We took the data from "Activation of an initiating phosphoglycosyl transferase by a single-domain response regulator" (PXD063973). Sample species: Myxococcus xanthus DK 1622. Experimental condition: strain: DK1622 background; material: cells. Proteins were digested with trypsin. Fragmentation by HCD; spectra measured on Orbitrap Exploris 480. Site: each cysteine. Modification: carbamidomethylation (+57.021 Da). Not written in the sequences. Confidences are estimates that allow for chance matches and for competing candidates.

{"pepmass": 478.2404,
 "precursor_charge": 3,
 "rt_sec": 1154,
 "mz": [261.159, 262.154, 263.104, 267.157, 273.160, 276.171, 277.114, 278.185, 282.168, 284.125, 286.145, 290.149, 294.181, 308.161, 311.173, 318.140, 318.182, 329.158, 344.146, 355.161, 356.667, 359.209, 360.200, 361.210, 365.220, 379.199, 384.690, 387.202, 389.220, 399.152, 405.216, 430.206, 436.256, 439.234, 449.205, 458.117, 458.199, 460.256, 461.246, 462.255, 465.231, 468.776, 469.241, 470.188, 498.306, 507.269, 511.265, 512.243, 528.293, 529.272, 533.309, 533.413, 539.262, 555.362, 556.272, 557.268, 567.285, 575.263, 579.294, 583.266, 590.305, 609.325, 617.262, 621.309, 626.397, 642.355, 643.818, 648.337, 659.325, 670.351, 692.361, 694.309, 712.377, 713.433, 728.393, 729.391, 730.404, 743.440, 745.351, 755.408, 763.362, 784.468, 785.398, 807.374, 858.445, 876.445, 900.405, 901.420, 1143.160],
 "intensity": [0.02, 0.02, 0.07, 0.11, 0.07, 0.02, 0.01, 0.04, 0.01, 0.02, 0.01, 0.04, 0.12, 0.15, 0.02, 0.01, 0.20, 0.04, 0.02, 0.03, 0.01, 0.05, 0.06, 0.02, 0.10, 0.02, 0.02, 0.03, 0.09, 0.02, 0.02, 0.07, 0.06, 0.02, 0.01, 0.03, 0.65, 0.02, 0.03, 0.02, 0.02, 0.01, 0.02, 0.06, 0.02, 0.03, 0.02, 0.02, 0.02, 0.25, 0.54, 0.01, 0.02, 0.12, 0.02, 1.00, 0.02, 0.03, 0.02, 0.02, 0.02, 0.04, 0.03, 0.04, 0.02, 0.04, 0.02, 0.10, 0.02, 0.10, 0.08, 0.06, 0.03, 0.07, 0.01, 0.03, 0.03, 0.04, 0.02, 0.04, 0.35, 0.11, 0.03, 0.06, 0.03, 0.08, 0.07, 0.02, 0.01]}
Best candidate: RDGEVLDDPAAFK
Match probability: 0.99
Competing matches: -
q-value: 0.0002
Peptide ends: one end was not made by the enzyme
Explained peaks:
mz,ion
267.16,y5^2+
276.17,y2-18
284.13,internal-DPA
290.15,internal-AAF
294.18,y2
329.16,b3
344.15,internal-LDD
355.16,internal-DPAA
365.22,y3
387.20,internal-PAAF
399.15,internal-DDPA
430.21,a4
436.26,y4
458.20,b4
529.27,a5
533.31,y5
539.26,b5-18
557.27,b5
642.36,a6
648.34,y6
670.35,b6
745.35,y7-18
763.36,y7
858.45,y8-18
876.45,y8
900.41,b8